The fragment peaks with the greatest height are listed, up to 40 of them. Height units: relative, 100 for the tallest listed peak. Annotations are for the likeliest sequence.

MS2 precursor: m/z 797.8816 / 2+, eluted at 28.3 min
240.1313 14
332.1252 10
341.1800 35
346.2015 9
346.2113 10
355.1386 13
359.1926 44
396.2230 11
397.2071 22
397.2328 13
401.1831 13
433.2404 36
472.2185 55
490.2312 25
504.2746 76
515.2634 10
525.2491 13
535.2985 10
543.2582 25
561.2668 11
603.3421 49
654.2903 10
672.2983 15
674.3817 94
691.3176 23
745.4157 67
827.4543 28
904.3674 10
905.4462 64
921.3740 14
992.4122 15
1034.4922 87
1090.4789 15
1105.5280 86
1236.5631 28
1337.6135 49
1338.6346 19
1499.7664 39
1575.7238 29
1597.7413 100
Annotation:
y4	346.21
y5 +S	433.24
y6 +A	504.27
y7 +V	603.34
y8 +A	674.38
y9 +A	745.42
y10 +C(cam)	905.45
y11 +E	1034.49
y12 +A	1105.53
y13 +M	1236.56
y14 +T	1337.61
b4	359.19
b5 +M	490.23
b6 +A	561.27
b9 +EC(cam)A	921.37
b10 +A	992.41
b3-H2O	240.13
b4-H2O	341.18
b5-H2O	472.22
b6-H2O	543.26
b7-H2O	672.30
internal MAE	332.13
Suggested sequence: ASVTMAEC(cam)AAVASGAAK
Assignment confidence: almost certain
Elemental formula: C64H111N19O24S2; Mass error: -0.3 ppm; Matched intensity: 70%; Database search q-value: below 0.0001; Protein: NADH-quinone oxidoreductase (nuoG, A0A0H3C8S6); Location: 666-682

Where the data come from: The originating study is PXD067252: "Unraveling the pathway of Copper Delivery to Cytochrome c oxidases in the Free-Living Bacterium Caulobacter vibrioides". The sample comes from Caulobacter vibrioides NA1000. Recorded for this sample: strain: NA1000; material: whole cells. Proteins were subjected to digestion with trypsin. Instrument for these spectra: timsTOF Pro.